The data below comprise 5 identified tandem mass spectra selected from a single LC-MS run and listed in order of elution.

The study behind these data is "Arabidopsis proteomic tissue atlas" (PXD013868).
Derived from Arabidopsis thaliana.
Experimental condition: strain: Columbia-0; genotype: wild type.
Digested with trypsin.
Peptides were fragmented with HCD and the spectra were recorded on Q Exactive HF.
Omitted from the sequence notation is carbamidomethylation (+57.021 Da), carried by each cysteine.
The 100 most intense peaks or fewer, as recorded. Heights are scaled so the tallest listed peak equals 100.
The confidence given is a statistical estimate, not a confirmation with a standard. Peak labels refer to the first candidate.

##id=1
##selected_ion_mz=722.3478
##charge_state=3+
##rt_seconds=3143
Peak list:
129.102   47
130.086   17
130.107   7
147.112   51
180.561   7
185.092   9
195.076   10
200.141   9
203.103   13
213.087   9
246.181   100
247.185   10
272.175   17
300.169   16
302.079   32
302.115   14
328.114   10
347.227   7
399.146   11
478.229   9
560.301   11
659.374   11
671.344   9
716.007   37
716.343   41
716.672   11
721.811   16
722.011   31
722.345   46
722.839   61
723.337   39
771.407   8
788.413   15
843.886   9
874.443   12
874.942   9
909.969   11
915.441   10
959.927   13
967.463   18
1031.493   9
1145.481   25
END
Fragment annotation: 147.112 y1 +K, 246.181 y2 +V, 560.301 y5 +QAD, 659.374 y6 +V, 788.413 y7 +E, 874.443 y16++, 909.969 y17++ +A, 967.463 y18++ +D, 959.927 b18++, 129.102 y1-H2O, 130.086 y1-NH3, 213.087 b2-H2O, 328.114 b3-H2O, 399.146 b4-H2O, 203.103 a2, 716.007 precursor-H2O+++, 722.011 precursor+++, 130.107 y1-H2O 13C, 247.185 y2 13C, 716.343 precursor-H2O+++ 13C, 716.672 precursor-H2O+++ 13C2, 722.345 precursor+++ 13C, 874.942 y16++ 13C
Leading candidate: ETDASSDKDALDKEVQADVK picked at isotope +1
Assignment confidence: probable
Next best: none close

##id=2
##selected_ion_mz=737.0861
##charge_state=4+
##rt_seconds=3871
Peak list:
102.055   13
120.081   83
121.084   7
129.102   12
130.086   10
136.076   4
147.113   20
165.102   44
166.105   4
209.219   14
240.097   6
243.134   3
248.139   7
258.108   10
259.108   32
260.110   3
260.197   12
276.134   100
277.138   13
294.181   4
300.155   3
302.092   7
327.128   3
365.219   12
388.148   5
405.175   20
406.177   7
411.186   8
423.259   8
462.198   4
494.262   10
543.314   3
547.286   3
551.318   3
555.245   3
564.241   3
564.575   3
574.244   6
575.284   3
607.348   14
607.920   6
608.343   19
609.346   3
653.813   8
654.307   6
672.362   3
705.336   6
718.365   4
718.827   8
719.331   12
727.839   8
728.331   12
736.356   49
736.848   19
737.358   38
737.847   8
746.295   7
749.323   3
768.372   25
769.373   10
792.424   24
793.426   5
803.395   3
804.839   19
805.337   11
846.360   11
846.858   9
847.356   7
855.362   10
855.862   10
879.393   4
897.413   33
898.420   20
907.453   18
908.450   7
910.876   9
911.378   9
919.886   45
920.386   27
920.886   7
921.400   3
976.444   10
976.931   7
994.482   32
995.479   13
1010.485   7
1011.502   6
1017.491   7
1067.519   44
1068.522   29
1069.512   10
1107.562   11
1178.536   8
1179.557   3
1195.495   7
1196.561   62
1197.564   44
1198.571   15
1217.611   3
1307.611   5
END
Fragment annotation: 147.113 y1 +K, 294.181 y2 +F, 365.219 y3 +A, 494.262 y4 +E, 607.348 y5 +L, 792.424 y7 +GQ, 907.453 y8 +D, 994.482 y9 +S, 1107.562 y10 +L, 574.244 b5, 746.295 b7 +GD, 1195.495 b11, 804.839 b15++, 855.362 b16++ +T, 919.886 b17++ +E, 129.102 y1-H2O, 130.086 y1-NH3, 718.365 y6-NH3, 846.360 b16-H2O++, 910.876 b17-H2O++, 388.148 internal-SDGQ, 102.055 E immonium, 120.081 F immonium, 121.084 F immonium 13C, 793.426 y7 13C, 805.337 b15++ 13C, 846.858 b16-H2O++ 13C, 847.356 b16-H2O++ 13C2, 855.862 b16++ 13C, 908.450 y8 13C, 911.378 b17-H2O++ 13C, 920.386 b17++ 13C, 920.886 b17++ 13C2, 995.479 y9 13C
Leading candidate: KSNEN(+0.98)GDTPNHPMGQTELSDGQLEAFK
Assignment confidence: probable
Next best: KSN(+0.98)ENGDTPNHPMGQTELSDGQLEAFK (unlikely)

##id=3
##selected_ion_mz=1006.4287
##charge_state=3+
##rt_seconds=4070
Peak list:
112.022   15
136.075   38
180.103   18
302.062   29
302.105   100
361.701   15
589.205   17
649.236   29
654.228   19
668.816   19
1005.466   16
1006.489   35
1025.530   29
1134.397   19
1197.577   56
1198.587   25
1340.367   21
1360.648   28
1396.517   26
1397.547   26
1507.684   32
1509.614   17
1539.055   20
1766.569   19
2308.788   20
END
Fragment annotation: 1025.530 y10, 1197.577 y12 +GD, 1360.648 y13 +Y, 1507.684 y14 +M(+15.99), 1134.397 b10, 649.236 b11++ +Y, 1396.517 b12 +V, 1509.614 b13 +I, 136.075 Y immonium, 1198.587 y12 13C
Leading candidate: SECHSGSTCQYVIM(+15.99)YGDGSSTNGYLVK picked at isotope +1
Assignment confidence: probable
Next best: none close

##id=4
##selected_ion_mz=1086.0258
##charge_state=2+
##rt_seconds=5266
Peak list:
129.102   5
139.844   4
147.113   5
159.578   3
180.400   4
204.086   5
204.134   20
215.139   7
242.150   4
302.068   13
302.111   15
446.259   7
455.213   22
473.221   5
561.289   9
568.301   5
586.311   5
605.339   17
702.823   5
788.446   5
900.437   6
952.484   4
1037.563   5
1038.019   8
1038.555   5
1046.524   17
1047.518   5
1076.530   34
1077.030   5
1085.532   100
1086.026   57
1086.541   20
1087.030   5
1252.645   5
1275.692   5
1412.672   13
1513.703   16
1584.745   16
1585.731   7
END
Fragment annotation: 147.113 y1 +K, 204.134 y2 +G, 446.259 y4 +LE, 561.289 y5 +D, 788.446 y7 +KV, 1252.645 y11, 1412.672 y12 +C, 1513.703 y13 +T, 1584.745 y14 +A, 473.221 b4, 586.311 b5 +L, 129.102 y1-H2O, 455.213 b4-H2O, 568.301 b5-H2O, 215.139 a2, 1076.530 precursor-H2O++, 1085.532 precursor++, 1077.030 precursor-H2O++ 13C, 1086.026 precursor++ 13C
Leading candidate: ELETLATCGMFEKVDLEGK picked at isotope +1
Assignment confidence: confident
Next best: none close

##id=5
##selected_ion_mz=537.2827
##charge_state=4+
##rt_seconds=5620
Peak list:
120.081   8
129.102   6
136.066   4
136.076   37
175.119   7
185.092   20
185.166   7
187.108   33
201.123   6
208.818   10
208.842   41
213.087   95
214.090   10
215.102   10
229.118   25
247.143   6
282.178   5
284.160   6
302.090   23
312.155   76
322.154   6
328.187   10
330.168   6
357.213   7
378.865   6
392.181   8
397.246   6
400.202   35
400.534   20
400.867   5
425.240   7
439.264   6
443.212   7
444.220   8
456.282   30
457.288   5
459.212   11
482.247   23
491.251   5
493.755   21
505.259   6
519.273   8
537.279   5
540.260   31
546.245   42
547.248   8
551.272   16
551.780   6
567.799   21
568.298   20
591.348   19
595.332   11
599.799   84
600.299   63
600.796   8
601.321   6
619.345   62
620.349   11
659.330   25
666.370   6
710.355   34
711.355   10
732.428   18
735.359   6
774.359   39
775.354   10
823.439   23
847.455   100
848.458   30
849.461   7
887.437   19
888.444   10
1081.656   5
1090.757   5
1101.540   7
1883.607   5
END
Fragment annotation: 175.119 y1 +R, 322.154 y2 +M(+15.99), 459.212 y3 +H, 546.245 y4 +S, 659.330 y5 +I, 330.168 y5++, 774.359 y6 +D, 887.437 y7 +I, 444.220 y7++, 493.755 y8++ +V, 1101.540 y9 +D, 551.272 y9++, 599.799 y10++ +P, 400.202 y10+++, 357.213 b3 +KLD, 456.282 b4 +V, 619.345 b5 +Y, 732.428 b6 +I, 847.455 b7 +D, 482.247 y4-CH4SO, 595.332 y5-CH4SO, 710.355 y6-CH4SO, 823.439 y7-CH4SO, 519.273 y9-CH4SO++, 567.799 y10-CH4SO++, 591.348 a5, 185.092 internal-PD-CO, 187.108 internal-DV-CO, 201.123 internal-IS, 213.087 internal-PD, 215.102 internal-DV, 229.118 internal-LD, 312.155 internal-DVP, 328.187 internal-LDV, 392.181 internal-YID, 425.240 internal-IDVP, 443.212 internal-DVID, 491.251 internal-LDVY, 136.076 Y immonium, 214.090 internal-PD 13C, 400.534 y10+++ 13C, 400.867 y10+++ 13C2, 457.288 b4 13C, 547.248 y4 13C, 568.298 y10-CH4SO++ 13C, 600.299 y10++ 13C, 600.796 y10++ 13C2, 620.349 b5 13C, 711.355 y6-CH4SO 13C, 848.458 b7 13C, 849.461 b7 13C2, 888.444 y7 13C
Leading candidate: KLDVYIDVPDVIDISHM(+15.99)R picked at isotope +2
Assignment confidence: confident
Next best: none close